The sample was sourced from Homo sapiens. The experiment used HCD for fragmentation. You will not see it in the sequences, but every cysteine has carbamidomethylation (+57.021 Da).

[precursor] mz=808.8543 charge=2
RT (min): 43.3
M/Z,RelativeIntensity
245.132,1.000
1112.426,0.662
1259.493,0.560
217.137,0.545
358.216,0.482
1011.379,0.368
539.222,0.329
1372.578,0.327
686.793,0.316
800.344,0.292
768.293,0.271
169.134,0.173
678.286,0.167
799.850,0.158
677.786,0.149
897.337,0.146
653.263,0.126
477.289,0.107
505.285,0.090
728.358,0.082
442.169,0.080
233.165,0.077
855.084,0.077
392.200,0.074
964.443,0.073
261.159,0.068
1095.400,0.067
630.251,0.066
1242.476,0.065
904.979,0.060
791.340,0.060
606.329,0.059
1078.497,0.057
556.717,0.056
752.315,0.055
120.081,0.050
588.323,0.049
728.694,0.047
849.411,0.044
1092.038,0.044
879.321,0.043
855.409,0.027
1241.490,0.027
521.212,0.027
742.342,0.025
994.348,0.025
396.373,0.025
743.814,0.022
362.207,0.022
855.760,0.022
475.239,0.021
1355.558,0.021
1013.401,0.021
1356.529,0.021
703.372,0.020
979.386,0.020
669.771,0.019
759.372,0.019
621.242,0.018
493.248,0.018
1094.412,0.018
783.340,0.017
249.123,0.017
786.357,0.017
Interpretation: IMLFTNEDNPHGND
How sure: 99%
Mods: none
Formula: C68H101N19O25S
Calculated monoisotopic mass: 1615.6937 Da
Precursor mass error: +0.2 ppm
Intensity explained: 90%
Bond coverage: 11 of 13
Protein: X-ray repair cross-complementing protein 6 (XRCC6, P12956)
Taxon: Homo sapiens
Precursor neutral mass: 1615.694 Da
Residues the ladder does not order: H11-N13
Annotation: 120.081 = imm F, 217.137 = a2, 233.165 = int. LF-CO, 245.132 = b2, 249.123 = int. FT, 261.159 = int. LF, 358.216 = b3, 362.207 = int. LFT, 392.200 = int. MLF, 442.169 = y4, 477.289 = a4, 493.248 = int. MLFT, 505.285 = b4, 521.212 = y5-H2O, 539.222 = y5, 556.717 = y10 2+, 588.323 = b5-H2O, 606.329 = b5, 621.242 = y11-H2O 2+, 630.251 = y11 2+, 653.263 = y6, 677.786 = y12-H2O 2+, 678.286 = y12-NH3 2+, 686.793 = y12 2+, 742.342 = b13 2+, 752.315 = y13 2+, 768.293 = y7, 799.850 = precursor-H2O 2+, 800.344 = precursor-NH3 2+, 849.411 = b7, 879.321 = y8-H2O, 897.337 = y8, 964.443 = b8, 994.348 = y9-NH3, 1011.379 = y9, 1078.497 = b9, 1094.412 = y10-H2O, 1095.400 = y10-NH3, 1112.426 = y10, 1241.490 = y11-H2O, 1242.476 = y11-NH3, 1259.493 = y11, 1355.558 = y12-NH3, 1372.578 = y12